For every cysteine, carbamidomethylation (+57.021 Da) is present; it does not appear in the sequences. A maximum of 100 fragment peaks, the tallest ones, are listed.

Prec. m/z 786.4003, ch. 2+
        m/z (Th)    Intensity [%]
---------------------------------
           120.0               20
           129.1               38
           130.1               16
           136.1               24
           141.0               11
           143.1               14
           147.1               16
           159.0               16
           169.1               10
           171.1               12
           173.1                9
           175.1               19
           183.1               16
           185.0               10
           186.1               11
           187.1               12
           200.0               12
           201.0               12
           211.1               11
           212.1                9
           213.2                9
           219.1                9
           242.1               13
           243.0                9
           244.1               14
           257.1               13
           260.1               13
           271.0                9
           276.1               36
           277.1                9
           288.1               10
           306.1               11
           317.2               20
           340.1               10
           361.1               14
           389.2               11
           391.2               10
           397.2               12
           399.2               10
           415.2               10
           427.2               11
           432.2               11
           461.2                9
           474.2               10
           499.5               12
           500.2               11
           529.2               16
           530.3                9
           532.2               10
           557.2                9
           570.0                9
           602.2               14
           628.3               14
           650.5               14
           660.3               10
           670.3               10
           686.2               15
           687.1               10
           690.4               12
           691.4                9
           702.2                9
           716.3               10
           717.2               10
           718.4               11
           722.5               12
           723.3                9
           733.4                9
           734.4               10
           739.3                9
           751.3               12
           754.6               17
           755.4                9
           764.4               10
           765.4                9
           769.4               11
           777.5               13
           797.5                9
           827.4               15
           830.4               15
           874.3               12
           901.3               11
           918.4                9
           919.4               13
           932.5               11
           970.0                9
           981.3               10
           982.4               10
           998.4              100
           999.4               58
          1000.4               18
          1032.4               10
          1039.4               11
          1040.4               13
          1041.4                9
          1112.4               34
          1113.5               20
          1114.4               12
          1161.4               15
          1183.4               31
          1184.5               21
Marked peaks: 120.0 (F immonium); 175.1 (y1); 219.1 (b2); 276.1 (b3); 317.2 (y3); 361.1 (a4); 389.2 (b4); 432.2 (y4); 557.2 (b6-17); 602.2 (y6); 716.3 (y7); 777.5 (p-18^2); 830.4 (y8); 901.3 (y9); 998.4 (y10); 999.4 (y10 13C); 1112.4 (y11); 1113.5 (y11 13C); 1183.4 (y12); 1184.5 (y12 13C)
Leading candidate: AFGLANPANNGLDAAR [high, 99%]
Chemical formula: C67H106N22O22
Precursor mass error: +0.5 ppm
Bond coverage: 12 of 15
Source protein: GH18 domain-containing protein (A0A913XD42)
Order taken from the database: A1-F2, G11-L12

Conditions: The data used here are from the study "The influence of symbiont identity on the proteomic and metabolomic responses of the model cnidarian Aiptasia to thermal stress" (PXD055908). This sample is of Exaiptasia diaphana origin. Sample conditions: material: host tissue fraction (symbionts removed). Peptides were generated by digestion with trypsin. Fragmentation: HCD; instrument: Orbitrap Fusion Lumos. Fragment tolerance: 0.5 m/z.